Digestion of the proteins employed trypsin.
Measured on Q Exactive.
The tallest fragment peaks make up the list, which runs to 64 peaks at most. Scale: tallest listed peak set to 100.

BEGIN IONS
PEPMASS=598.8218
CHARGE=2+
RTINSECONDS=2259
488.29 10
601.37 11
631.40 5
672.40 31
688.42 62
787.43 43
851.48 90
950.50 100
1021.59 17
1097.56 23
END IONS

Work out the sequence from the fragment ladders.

From precursor m/z 598.8218 and charge 2+, the neutral mass comes to 1195.629 Da.

From the C-terminus, the y series, with water plus one proton (19.018) as its origin:
y? 488.29: +469.27 = residues not identified by this step
y? 601.37: +113.08 = L/I
y? 672.40: +71.03 = A
y? 787.43: +115.03 = D
y? 950.50: +163.07 = Y
y? 1097.56: +147.06 = F
Remainder from the last y ion to MH+: 99.08 = V

So far the sequence reads VFYDAL<gap 469.27>, with masses in place of the unread parts. L = Leu or Ile.

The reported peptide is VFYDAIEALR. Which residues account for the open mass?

EALR weighs 469.265, for the gap of 469.27.
Its calculated mass is 1195.624 Da, and the precursor gives 1195.629.

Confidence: almost certain, 99%
Fragment ions:
  488.29 y4
  601.37 y5
  672.40 y6
  787.43 y7
  950.50 y8
  1097.56 y9